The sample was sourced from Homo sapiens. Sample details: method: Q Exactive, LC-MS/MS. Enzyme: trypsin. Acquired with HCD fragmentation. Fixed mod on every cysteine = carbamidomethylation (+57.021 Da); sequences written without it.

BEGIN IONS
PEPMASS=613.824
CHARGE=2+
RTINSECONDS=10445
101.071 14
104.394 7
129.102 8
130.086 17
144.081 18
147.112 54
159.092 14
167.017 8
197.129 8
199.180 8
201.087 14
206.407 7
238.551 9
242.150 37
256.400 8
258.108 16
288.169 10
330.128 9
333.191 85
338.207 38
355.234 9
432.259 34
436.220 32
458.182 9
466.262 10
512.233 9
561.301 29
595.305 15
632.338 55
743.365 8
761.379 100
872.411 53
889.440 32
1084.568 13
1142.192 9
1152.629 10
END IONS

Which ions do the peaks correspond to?
101.071 → immonium Q
129.102 → y1-H2O
130.086 → y1-NH3
147.112 → y1
159.092 → immonium W
197.129 → a2
201.087 → int EA
242.150 → int LQ
258.108 → int QE
330.128 → int EAE
333.191 → y2
338.207 → b3
355.234 → int LLQ
432.259 → y3
436.220 → y7-H2O++
466.262 → b4
561.301 → y4
595.305 → b5
632.338 → y5
743.365 → y6-H2O
761.379 → y6
872.411 → y7-NH3
889.440 → y7

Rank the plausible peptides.
- [Gln->pyro-Glu]-QLLQEAEVWK - 0.99

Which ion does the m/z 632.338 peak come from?
Peak m/z 632.338 -> y5: the last 5 residues (AEVWK), charge 1+.

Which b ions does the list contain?
b3, b4 and b5.